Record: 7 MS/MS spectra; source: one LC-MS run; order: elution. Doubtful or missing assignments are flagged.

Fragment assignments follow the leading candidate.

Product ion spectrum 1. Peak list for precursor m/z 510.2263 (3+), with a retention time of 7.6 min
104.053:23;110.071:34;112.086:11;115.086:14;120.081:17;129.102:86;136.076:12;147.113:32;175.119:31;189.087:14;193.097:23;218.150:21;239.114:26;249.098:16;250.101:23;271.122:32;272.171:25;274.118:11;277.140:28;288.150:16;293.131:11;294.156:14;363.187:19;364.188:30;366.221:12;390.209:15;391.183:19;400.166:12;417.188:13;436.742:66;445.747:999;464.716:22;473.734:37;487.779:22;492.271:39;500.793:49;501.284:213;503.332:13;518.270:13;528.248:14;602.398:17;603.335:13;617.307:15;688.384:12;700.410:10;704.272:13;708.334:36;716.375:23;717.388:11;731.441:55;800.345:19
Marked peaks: 175.119 (y_1), 528.248 (y_10(2+)), 189.087 (a_2), 110.071 (imm(H)), 112.086 (imm(R-NH3))
Best match: SEEQHGSEENGGIR [uncertain]

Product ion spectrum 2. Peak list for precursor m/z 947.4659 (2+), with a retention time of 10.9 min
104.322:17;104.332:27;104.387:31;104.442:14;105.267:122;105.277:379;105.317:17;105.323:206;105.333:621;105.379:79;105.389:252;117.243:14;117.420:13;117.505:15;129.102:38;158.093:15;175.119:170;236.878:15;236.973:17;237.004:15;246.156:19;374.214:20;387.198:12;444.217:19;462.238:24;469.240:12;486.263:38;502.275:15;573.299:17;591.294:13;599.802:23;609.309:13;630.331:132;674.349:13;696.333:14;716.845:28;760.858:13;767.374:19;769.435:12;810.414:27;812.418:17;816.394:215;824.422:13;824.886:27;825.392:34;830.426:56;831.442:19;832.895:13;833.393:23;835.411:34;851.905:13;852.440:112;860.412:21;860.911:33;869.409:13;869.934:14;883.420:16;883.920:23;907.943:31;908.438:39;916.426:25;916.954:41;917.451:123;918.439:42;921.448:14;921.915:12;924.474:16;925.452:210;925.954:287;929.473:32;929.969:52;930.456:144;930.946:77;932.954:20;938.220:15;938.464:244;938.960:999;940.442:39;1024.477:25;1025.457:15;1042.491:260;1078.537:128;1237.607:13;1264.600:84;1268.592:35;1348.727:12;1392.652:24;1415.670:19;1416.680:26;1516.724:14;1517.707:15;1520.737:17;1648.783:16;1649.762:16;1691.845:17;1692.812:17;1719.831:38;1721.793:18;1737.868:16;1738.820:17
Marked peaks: 175.119 (y_1), 246.156 (y_2), 374.214 (y_3), 502.275 (y_4), 630.331 (y_5), 816.394 (y_7), 1042.491 (y_9), 599.802 (y_10(2+)), 716.845 (y_12(2+)), 767.374 (y_13(2+)), 832.895 (y_14(2+)), 883.420 (y_15(2+)), 462.238 (b_4), 609.309 (b_5), 696.333 (b_6), 852.440 (b_7), 1078.537 (b_9), 1264.600 (b_11), 1392.652 (b_12), 1520.737 (b_13), 760.858 (b_13(2+)), 1648.783 (b_14), 824.886 (b_14(2+)), 1719.831 (b_15), 860.412 (b_15(2+)), 158.093 (y_1-NH3), 1024.477 (y_9-H2O), 1025.457 (y_9-NH3), 1268.592 (y_11-NH3), 1415.670 (y_12-NH3), 1516.724 (y_13-NH3), 591.294 (b_5-H2O), 835.411 (b_7-NH3), 851.905 (b_15-NH3(2+)), 938.464 (prec-H2O(2+)), 938.960 (prec-NH3(2+)), 825.392 (b_14(2+) 13C), 833.393 (y_14(2+) 13C), 860.911 (b_15(2+) 13C), 883.920 (y_15(2+) 13C), 1416.680 (y_12-NH3 13C)
Best match: KTMTFSRPEGEQQQAR [secure]

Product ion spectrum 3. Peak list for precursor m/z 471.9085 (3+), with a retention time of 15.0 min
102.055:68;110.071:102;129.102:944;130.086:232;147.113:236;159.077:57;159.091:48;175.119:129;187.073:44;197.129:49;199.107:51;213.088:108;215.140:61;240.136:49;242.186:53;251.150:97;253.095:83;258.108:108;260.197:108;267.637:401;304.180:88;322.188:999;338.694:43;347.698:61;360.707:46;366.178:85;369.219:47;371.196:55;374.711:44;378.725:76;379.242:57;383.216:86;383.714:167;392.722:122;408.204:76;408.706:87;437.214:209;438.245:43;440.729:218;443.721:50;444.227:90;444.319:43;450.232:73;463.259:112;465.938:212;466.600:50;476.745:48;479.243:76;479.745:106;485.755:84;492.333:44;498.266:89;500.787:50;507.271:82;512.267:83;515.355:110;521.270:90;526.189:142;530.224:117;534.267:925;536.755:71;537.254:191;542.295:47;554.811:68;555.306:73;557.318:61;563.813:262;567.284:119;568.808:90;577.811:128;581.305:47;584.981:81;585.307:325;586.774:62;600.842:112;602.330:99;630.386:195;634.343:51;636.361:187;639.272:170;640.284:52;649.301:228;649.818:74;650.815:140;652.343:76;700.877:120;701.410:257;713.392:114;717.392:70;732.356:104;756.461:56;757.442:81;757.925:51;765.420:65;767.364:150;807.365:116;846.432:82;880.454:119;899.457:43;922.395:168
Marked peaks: 175.119 (y_1), 322.188 (y_2), 437.214 (y_3), 534.267 (y_4), 267.637 (y_4(2+)), 649.301 (y_5), 807.365 (y_7), 922.395 (y_8), 530.224 (y_9(2+)), 586.774 (y_10(2+)), 650.815 (y_11(2+)), 242.186 (b_2), 492.333 (b_4), 304.180 (b_5(2+)), 347.698 (b_6(2+)), 765.420 (b_7), 383.216 (b_7(2+)), 880.454 (b_8), 440.729 (b_8(2+)), 338.694 (b_6-H2O(2+)), 366.178 (int LHD), 379.242 (int KLH), 110.071 (imm(H))
Best match: LKLHDSADPDFR [secure]
Likely interfering peptide: EGRIEKADAALLK [z=3] - 147.113 (y_1), 187.073 (b_2), 260.197 (y_2), 444.319 (y_4), 515.355 (y_5), 630.386 (y_6), 713.392 (b_6), 899.457 (b_8)

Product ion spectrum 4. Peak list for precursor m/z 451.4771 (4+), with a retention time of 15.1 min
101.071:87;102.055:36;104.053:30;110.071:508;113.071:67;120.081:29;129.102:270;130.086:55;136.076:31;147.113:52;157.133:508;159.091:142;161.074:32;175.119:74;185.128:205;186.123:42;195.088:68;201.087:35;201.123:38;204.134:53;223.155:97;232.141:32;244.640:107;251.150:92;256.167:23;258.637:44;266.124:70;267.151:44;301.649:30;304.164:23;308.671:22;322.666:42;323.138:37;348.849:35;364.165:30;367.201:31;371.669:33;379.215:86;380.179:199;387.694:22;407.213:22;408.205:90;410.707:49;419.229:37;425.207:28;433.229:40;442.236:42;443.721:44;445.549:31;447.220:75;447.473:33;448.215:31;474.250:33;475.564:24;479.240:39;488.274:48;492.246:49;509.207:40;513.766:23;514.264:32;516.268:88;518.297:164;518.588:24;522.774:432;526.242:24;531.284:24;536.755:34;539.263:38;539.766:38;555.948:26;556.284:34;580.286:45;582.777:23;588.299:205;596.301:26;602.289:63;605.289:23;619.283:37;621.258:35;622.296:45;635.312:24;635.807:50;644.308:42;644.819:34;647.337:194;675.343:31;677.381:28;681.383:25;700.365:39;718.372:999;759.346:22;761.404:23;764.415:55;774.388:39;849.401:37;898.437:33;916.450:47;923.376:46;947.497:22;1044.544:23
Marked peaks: 147.113 (y_1), 204.134 (y_2), 364.165 (y_4), 761.404 (y_7), 947.497 (y_8), 474.250 (y_8(2+)), 1044.544 (y_9), 522.774 (y_9(2+)), 348.849 (y_9(3+)), 580.286 (y_10(2+)), 644.308 (y_11(2+)), 475.564 (y_12(3+)), 555.948 (y_15(3+)), 251.150 (b_2), 379.215 (b_4), 516.268 (b_5), 258.637 (b_5(2+)), 322.666 (b_6(2+)), 759.346 (b_7), 380.179 (b_7(2+)), 129.102 (y_1-H2O), 130.086 (y_1-NH3), 186.123 (y_2-H2O), 514.264 (y_9-NH3(2+)), 635.312 (y_11-H2O(2+)), 635.807 (y_11-NH3(2+)), 371.669 (b_7-NH3(2+)), 647.337 (b_11-H2O(2+)), 223.155 (a_2), 488.274 (a_5), 447.220 (prec-NH3(4+)), 266.124 (int AGH), 681.383 (int PWRIQ), 101.071 (imm(Q)), 110.071 (imm(H)), 159.091 (imm(W)), 447.473 (prec-NH3(4+) 13C), 556.284 (y_15(3+) 13C)
Best match: HLAGHQDPWRIQGCGK [secure]

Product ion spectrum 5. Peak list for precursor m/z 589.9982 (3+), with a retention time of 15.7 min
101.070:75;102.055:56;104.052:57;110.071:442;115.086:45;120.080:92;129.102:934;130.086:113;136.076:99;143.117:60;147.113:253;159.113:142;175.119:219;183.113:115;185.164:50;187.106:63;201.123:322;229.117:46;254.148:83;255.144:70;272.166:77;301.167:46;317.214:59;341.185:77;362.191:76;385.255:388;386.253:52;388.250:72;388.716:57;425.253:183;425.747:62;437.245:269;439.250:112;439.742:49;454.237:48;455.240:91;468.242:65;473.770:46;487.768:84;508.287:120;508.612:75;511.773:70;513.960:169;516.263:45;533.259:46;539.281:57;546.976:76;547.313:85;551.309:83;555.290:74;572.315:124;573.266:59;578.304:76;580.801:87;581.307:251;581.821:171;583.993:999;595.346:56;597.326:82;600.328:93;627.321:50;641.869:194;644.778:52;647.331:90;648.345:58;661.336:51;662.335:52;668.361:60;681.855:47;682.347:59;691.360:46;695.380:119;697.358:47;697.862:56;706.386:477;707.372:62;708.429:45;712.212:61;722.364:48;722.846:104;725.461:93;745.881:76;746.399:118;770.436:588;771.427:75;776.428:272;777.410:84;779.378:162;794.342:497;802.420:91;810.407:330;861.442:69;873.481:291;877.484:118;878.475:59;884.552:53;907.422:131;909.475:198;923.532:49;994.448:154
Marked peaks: 147.113 (y_1), 317.214 (y_3), 159.113 (y_3(2+)), 388.250 (y_4), 551.309 (y_5), 776.428 (y_7), 388.716 (y_7(2+)), 873.481 (y_8), 437.245 (y_8(2+)), 641.869 (y_12(2+)), 706.386 (y_13(2+)), 770.436 (y_14(2+)), 513.960 (y_14(3+)), 229.117 (b_2), 129.102 (y_1-H2O), 130.086 (y_1-NH3), 697.862 (y_13-NH3(2+)), 468.242 (b_4-H2O), 682.347 (b_6-NH3), 341.185 (b_6-H2O(2+)), 877.484 (b_8-H2O), 878.475 (b_8-NH3), 439.250 (b_8-H2O(2+)), 439.742 (b_8-NH3(2+)), 487.768 (b_9-H2O(2+)), 600.328 (b_11-H2O(2+)), 681.855 (b_12-H2O(2+)), 745.881 (b_14-H2O(2+)), 802.420 (b_15-H2O(2+)), 102.055 (a_1), 201.123 (a_2), 583.993 (prec-H2O(3+)), 101.070 (imm(Q)), 136.076 (imm(Y))
Best match: EVKEGRPVPPQYAGLK [secure]

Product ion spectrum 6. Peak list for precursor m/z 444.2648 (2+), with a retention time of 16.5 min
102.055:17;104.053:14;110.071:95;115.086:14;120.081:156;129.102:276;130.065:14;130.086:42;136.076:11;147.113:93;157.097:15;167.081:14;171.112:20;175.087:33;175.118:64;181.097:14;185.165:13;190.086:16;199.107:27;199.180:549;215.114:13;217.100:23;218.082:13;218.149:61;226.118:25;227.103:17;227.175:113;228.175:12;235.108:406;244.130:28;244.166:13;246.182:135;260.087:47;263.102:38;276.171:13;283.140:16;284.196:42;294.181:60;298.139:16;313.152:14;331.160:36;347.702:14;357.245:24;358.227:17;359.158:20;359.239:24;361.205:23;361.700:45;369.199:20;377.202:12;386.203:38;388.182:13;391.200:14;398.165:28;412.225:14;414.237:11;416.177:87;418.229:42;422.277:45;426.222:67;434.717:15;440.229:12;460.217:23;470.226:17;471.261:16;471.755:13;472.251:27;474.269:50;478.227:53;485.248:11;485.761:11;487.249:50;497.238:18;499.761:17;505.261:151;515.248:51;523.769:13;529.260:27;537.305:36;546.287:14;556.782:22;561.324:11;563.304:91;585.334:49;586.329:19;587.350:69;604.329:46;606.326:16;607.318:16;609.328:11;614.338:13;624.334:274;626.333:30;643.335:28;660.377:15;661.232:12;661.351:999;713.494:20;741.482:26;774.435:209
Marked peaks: 147.113 (y_1), 246.182 (y_2), 361.205 (y_3), 418.229 (y_4), 505.261 (y_5), 604.329 (y_6), 661.351 (y_7), 774.435 (y_8), 227.175 (b_2), 284.196 (b_3), 129.102 (y_1-H2O), 130.086 (y_1-NH3), 487.249 (y_5-H2O), 244.130 (y_5-H2O(2+)), 643.335 (y_7-H2O), 624.334 (b_7-H2O), 199.180 (a_2), 157.097 (int GV), 171.112 (int IG), 260.087 (int SGD), 359.158 (int VSGD)
Best match: IIGVSGDVK [uncertain]; or ILGVSGDVK [uncertain]
The sequence fits with Ile and with Leu.

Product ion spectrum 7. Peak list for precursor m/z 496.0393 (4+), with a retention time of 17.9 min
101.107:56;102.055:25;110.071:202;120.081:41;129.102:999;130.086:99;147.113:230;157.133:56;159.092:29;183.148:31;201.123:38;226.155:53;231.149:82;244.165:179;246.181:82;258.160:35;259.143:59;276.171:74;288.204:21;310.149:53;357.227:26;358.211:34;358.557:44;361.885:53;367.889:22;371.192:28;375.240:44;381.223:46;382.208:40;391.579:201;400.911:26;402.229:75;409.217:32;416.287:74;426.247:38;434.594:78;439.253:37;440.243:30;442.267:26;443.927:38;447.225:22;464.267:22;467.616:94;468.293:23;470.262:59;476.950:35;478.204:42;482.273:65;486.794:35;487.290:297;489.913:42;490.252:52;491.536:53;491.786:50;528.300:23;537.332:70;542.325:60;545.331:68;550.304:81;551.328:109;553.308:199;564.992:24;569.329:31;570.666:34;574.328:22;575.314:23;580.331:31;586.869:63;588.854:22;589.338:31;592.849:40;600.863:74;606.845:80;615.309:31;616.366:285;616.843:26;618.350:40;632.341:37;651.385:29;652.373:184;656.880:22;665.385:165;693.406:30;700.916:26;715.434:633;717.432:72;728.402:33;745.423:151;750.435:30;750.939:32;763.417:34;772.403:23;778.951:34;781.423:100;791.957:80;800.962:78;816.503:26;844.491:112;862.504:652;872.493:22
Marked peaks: 147.113 (y_1), 244.165 (y_2), 381.223 (y_3), 482.273 (y_4), 553.308 (y_5), 652.373 (y_6), 781.423 (y_7), 402.229 (b_6(2+)), 551.328 (b_9(2+)), 367.889 (b_9(3+)), 600.863 (b_10(2+)), 400.911 (b_10(3+)), 665.385 (b_11(2+)), 443.927 (b_11(3+)), 476.950 (b_12(3+)), 750.435 (b_13(2+)), 800.962 (b_14(2+)), 129.102 (y_1-H2O), 130.086 (y_1-NH3), 226.155 (y_2-H2O), 464.267 (y_4-H2O), 763.417 (y_7-H2O), 382.208 (y_7-H2O(2+)), 542.325 (b_9-H2O(2+)), 791.957 (b_14-H2O(2+)), 491.536 (prec-H2O(4+)), 491.786 (prec-NH3(4+)), 310.149 (int ATH), 409.217 (int VATH), 101.107 (imm(K)), 102.055 (imm(E)), 110.071 (imm(H)), 750.939 (b_13(2+) 13C)
Best match: IRYRVDGKLVEVATHPK [secure]
Likely interfering peptide: KFVAEGLVK [z=2] - 246.181 (y_2), 276.171 (b_2), 375.240 (b_3), 416.287 (y_4), 545.331 (y_5), 575.314 (b_5), 616.366 (y_6), 632.341 (b_6), 715.434 (y_7), 745.423 (b_7), 844.491 (b_8), 862.504 (y_8)

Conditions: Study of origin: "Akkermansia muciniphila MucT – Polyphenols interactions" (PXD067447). Derived from Akkermansia muciniphila ATCC BAA-835. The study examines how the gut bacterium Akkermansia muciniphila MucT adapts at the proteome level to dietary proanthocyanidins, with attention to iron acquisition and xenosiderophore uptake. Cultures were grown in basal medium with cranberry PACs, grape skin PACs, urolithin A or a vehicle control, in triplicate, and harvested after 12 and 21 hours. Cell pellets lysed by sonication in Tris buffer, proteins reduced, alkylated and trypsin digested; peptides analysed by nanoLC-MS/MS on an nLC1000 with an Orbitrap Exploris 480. The sample: strain: MucT (ATCC BAA-835); material: cells; medium: basal medium; treatment: vehicle control; time: 21 h. The digesting enzyme was trypsin. MS2 spectra: HCD, acquired on Orbitrap Exploris 480.